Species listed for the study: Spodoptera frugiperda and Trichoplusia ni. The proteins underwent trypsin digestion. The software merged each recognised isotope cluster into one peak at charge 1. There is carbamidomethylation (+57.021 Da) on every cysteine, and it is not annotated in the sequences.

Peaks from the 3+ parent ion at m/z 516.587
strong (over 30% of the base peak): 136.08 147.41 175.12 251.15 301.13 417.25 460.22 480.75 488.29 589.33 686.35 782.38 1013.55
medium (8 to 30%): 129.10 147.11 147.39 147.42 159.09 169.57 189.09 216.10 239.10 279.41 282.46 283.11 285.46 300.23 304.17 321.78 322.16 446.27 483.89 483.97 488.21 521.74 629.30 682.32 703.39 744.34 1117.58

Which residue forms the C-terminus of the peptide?
Arginine, written R.

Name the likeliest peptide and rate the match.
YHNTLDTNTALER
Confidence: 99%
Other contenders: none

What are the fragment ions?
y3 = 417.25; y4 = 488.29; y1 = 175.12; b2 = 301.13; y8^2+ = 460.22; y5 = 589.33; immonium Y = 136.08; y6-NH3 = 686.35; b6 = 744.34; b9-H2O^2+ = 521.74; b5 = 629.30; y2 = 304.17; NT internal = 216.10

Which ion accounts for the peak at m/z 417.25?
You are looking at y3 at m/z 417.25, which corresponds to the last 3 residues (LER), charge 1+.

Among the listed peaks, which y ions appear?
y1, y2, y3, y4, y5 and y8.

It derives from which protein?
Zinc finger CCHC domain-containing protein 7 (LOC113501722, A0A7E5WDI5, Trichoplusia ni), residues 608 to 620.

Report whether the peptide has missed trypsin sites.
No.